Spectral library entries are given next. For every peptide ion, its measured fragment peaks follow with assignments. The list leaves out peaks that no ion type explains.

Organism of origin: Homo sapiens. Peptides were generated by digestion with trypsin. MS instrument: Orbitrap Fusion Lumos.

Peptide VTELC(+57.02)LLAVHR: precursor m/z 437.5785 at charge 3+
133.0424 16 imm C(cam)
158.0918 9 y1-NH3
173.1277 35 a2
175.1183 55 y1
183.1122 14 b2-H2O
201.1227 28 b2
295.1502 7 y2-NH3
312.1770 22 y2
344.1817 9 internal-TEL
385.1537 21 internal-ELC(+57.02)-H2O
387.2057 10 internal-LC(+57.02)L
403.1639 9 internal-ELC(+57.02)
411.2456 33 y3
434.7448 7 y7²⁺
465.2577 9 y4-NH3
482.2830 100 y4
491.2843 8 y8²⁺
504.2126 9 internal-TELC(+57.02)
595.3665 83 y5
708.4501 57 y6
868.4814 65 y7
981.5652 24 y8
Estimated probability: 99%